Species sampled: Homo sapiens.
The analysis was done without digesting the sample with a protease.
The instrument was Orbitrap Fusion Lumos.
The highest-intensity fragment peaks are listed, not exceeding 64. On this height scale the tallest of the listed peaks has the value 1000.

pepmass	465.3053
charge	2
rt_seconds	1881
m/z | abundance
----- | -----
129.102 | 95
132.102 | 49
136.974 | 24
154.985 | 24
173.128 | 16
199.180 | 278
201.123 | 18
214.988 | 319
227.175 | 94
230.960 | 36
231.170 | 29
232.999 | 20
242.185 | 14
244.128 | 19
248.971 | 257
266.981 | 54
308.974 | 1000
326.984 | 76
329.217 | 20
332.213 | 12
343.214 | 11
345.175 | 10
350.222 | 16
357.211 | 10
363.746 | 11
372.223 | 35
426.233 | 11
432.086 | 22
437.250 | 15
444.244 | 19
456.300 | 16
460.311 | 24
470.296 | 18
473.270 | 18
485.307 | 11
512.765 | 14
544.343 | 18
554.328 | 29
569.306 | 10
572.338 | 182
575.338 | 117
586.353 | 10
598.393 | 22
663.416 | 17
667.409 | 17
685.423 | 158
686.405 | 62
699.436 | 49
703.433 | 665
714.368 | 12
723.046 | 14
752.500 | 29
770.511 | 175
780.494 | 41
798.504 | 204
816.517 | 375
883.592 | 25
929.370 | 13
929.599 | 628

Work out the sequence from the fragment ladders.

The precursor appears at m/z 465.3053 with charge 2+; its neutral mass is 928.596 Da.

y series | from C-terminus | start H2O + H+ (19.018):
y1 132.102: +113.084 = L/I
y2 231.170: +99.068 = V
y3 332.213: +101.043 = T
y4 460.311: +128.098 = K
y5 575.338: +115.027 = D
y6 703.433: +128.095 = K
y7 816.517: +113.084 = L/I
How far from the last y ion to MH+? 113.09 = L/I

Beginning at a proton (1.007), read the b ions from the N-terminus:
b2 227.175: +226.168 = possibly L/I + L/I
b4 470.296: +243.121 = a gap that could be D + K, or R + S
b5 598.393: +128.097 = K
b6 699.436: +101.043 = T
b7 798.504: +99.068 = V
Delta mass, final b ion to full peptide (MH+ minus water): 113.09 = L/I

The spectrum matches LLKDKTVL, whose calculated mass is 928.596 Da. Caveat: nothing in these steps tells L from I.

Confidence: confident, 99%
Peak labels: 132.102 -> y1, 231.170 -> y2, 332.213 -> y3, 460.311 -> y4, 575.338 -> y5, 703.433 -> y6, 816.517 -> y7, 227.175 -> b2, 470.296 -> b4, 598.393 -> b5, 699.436 -> b6, 350.222 -> b6++, 798.504 -> b7, 685.423 -> y6-H2O, 686.405 -> y6-NH3, 343.214 -> y6-H2O++, 780.494 -> b7-H2O, 199.180 -> a2, 770.511 -> a7, 456.300 -> p-H2O++, 929.599 -> p, 173.128 -> internal TV-CO, 201.123 -> internal TV, 242.185 -> internal LK, 244.128 -> internal KD, 329.217 -> internal KTV, 345.175 -> internal DKT, 357.211 -> internal LKD, 372.223 -> internal KDK, 444.244 -> internal DKTV, 473.270 -> internal KDKT, 485.307 -> internal LKDK